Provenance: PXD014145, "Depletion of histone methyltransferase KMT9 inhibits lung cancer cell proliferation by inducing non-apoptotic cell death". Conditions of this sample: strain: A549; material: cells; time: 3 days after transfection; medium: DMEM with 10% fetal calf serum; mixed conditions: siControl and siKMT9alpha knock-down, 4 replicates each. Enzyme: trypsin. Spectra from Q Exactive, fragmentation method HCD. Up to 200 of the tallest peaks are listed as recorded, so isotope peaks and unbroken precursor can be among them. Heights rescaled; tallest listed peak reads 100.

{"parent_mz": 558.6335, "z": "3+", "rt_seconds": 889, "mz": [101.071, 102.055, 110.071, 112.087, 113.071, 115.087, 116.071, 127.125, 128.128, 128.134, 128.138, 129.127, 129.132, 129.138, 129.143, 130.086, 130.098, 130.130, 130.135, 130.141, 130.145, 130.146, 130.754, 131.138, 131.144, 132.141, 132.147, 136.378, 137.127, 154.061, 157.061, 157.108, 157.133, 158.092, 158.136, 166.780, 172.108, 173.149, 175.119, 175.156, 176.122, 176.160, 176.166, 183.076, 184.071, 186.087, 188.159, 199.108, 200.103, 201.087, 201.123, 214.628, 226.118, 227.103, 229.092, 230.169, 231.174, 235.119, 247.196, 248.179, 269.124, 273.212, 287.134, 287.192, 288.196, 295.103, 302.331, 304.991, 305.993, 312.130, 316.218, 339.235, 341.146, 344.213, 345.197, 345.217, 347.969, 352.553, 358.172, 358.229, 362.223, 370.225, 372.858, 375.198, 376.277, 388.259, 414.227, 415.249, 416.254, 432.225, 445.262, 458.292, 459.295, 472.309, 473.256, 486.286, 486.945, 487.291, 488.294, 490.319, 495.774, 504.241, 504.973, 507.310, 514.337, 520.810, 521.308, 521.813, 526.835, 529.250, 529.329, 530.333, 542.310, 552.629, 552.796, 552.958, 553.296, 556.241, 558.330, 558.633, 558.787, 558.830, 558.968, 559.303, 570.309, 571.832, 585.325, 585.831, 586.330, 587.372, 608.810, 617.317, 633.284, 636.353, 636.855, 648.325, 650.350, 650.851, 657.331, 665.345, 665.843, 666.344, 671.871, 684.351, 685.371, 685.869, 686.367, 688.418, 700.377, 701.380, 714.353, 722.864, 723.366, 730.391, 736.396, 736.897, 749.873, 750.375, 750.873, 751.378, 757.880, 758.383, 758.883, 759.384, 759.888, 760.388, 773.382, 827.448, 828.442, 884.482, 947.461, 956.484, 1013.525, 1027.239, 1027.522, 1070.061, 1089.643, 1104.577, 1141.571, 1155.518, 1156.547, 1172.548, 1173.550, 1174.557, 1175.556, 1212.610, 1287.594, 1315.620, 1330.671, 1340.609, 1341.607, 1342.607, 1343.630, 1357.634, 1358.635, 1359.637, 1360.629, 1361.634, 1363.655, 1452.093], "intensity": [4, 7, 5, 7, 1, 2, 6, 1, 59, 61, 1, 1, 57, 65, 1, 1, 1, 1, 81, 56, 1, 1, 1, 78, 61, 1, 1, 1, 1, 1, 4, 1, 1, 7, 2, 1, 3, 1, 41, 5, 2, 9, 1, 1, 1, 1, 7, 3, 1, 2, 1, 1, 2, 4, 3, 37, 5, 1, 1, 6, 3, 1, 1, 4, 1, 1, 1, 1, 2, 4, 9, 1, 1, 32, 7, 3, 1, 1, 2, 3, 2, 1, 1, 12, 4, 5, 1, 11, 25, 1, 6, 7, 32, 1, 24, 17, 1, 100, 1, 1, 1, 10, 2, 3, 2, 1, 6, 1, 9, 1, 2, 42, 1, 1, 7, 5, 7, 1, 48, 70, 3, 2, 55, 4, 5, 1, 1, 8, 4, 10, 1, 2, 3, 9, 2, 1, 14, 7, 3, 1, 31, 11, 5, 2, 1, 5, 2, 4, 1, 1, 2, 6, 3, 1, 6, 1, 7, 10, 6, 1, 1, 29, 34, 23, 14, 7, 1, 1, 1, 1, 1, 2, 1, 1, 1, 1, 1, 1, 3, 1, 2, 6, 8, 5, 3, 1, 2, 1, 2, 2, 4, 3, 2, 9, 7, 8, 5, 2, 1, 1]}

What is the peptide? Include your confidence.
[+229.1629]-NPENK[+229.1629]EEAER
How sure: firm

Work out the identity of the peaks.
102.055 → imm(E)
112.087 → imm(R-NH3)
127.125 → reporter ion
128.128 → reporter ion
128.134 → reporter ion
128.138 → reporter ion
129.127 → reporter ion
129.132 → reporter ion
129.138 → reporter ion
129.143 → reporter ion
130.130 → reporter ion
130.135 → reporter ion
130.141 → reporter ion
130.145 → reporter ion
130.146 → reporter ion
131.138 → reporter ion
131.144 → reporter ion
132.141 → reporter ion M+1
132.147 → reporter ion M+1
157.108 → y1-H2O
158.092 → y1-NH3
175.119 → y1
176.122 → y1 M+1
230.169 → intact tag
231.174 → intact tag M+1
287.134 → y2-NH3
316.218 → a1
341.146 → PEN internal
344.213 → b1
345.217 → b1 M+1
358.172 → y3-NH3
375.198 → y3
495.774 → y6^2+
504.241 → y4
521.308 → b5^2+
521.813 → b5^2+ M+1
542.310 → a3
552.629 → p-H2O^3+
552.796 → y7^2+
552.958 → p-NH3^3+
553.296 → p-NH3^3+ M+1
558.633 → p^3+
558.968 → p^3+ M+1
559.303 → p^3+ M+2
570.309 → b3
585.831 → b6^2+
586.330 → b6^2+ M+1
608.810 → y8-NH3^2+
617.317 → y8^2+
633.284 → y5
650.350 → b7^2+
650.851 → b7^2+ M+1
657.331 → y9-NH3^2+
665.843 → y9^2+
666.344 → y9^2+ M+1
684.351 → b4
685.869 → b8^2+
686.367 → b8^2+ M+1
730.391 → ENK[+229.1629]E internal
827.448 → PENK[+229.1629]E internal
956.484 → PENK[+229.1629]EE internal
1104.577 → y7
1330.671 → y9

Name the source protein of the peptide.
DnaJ homolog subfamily B member 6 (DNAJB6, O75190), residues 35 to 44 (other genes whose proteins hold it: 2).